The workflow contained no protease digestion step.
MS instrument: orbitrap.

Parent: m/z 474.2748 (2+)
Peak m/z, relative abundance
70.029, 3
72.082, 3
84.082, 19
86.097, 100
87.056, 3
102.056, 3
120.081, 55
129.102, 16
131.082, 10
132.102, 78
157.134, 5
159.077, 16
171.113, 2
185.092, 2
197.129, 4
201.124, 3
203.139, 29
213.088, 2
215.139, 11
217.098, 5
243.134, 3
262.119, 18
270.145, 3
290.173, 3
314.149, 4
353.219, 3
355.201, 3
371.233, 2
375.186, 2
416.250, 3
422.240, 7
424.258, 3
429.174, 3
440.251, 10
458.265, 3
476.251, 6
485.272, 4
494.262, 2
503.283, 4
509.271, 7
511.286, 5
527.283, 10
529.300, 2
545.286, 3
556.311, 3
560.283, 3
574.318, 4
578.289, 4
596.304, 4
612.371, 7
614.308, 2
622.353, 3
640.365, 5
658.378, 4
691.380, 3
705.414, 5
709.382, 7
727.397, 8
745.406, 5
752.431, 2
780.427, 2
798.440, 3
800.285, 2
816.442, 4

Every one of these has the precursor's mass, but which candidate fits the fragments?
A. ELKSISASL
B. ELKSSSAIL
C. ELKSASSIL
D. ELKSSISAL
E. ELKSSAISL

Selected: D, ELKSSISAL.

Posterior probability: 99%
Explained peaks: 84.08 immonium K-NH3, 86.10 immonium L/I, 102.06 a1, 131.08 int(SA-CO), 132.10 y1, 159.08 int(SA), 201.12 int(SI), 203.14 y2, 215.14 a2, 243.13 b2, 290.17 y3, 353.22 b3-H2O, 371.23 b3, 375.19 int(SSIS), 416.25 int(LKSS), 440.25 b4-H2O, 458.27 b4, 527.28 b5-H2O, 545.29 b5, 640.37 b6-H2O, 658.38 b6, 705.41 y7, 727.40 b7-H2O, 745.41 b7, 798.44 b8-H2O, 816.44 b8